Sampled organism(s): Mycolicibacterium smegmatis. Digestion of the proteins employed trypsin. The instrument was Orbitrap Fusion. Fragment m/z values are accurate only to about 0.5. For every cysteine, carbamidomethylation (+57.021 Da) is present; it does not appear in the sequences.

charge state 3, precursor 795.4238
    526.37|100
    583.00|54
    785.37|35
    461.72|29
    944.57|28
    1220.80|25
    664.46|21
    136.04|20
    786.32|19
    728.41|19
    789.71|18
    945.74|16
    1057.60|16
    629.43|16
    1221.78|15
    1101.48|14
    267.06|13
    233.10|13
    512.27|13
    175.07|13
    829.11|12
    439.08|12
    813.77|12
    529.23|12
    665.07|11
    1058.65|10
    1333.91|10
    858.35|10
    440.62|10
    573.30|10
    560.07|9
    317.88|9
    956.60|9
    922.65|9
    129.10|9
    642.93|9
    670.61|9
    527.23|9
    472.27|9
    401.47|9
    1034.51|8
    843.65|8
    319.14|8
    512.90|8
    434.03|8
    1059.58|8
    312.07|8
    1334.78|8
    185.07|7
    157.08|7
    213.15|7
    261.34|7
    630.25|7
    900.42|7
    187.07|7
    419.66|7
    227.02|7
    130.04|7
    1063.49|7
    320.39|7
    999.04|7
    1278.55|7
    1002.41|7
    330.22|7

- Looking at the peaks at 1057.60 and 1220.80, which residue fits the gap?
  A difference of 163.20 is observed; it matches tyrosine (Y), residue mass 163.06.

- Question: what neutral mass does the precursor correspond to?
  2383.250 Da, where the mass equals 3 times (m/z − 1.00728).

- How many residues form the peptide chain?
  The peptide has 20 residues.

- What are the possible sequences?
  LRSDNAQHELYLTDVVEILR
Conf.: 99%

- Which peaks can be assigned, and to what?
  - y1, 175.07
- y5, 629.43
- y6, 728.41
- y8, 944.57
- y9, 1057.60
- y9++, 529.23
- y10, 1220.80
- y15++, 900.42
- b4, 472.27
- b7, 785.37
- b8++, 461.72
- b9++, 526.37
- b10++, 583.00
- b11++, 664.46
- b14++, 829.11
- y1-H2O, 157.08
- y4-H2O, 512.27
- b9-NH3, 1034.51
- prec-H2O+++, 789.71
- immonium Y, 136.04
- y5 isotope, 630.25
- b7 isotope, 786.32
- y8 isotope, 945.74
- y9 isotope, 1058.65
- y10 isotope, 1221.78

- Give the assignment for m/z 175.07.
  The annotation at m/z 175.07 is y1, which stands for the last residue (R), charge 1+.

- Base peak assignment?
  The ion at m/z 526.37 is b9++, corresponding to the first 9 residues (LRSDNAQHE), charge 2+.

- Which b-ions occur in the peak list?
  b4, b7, b8, b9, b10, b11 and b14.